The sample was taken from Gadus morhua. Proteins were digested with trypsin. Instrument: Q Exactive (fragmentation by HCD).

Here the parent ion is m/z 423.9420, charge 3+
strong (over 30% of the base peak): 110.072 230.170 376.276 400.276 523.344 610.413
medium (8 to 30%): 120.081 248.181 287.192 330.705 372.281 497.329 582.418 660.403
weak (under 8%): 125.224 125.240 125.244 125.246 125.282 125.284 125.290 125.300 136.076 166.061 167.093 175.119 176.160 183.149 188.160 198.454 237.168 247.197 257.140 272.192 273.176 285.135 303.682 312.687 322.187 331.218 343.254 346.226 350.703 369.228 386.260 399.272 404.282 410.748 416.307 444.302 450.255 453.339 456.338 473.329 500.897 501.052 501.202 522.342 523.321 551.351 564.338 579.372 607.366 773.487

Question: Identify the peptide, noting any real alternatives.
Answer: [+229.1629]-GLPIHFK[+229.1629]
Confidence: high, 99%

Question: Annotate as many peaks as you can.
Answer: imm(H) = 110.072; imm(F) = 120.081; whole tag = 230.170; internal-HF-CO = 257.140; internal-HF = 285.135; b1+ = 287.192; y3++ = 330.705; a2+ = 372.281; y1+ = 376.276; b2+ = 400.276; b3+ = 497.329; y2+ = 523.344; a4+ = 582.418; b4+ = 610.413; y3+ = 660.403; y4+ = 773.487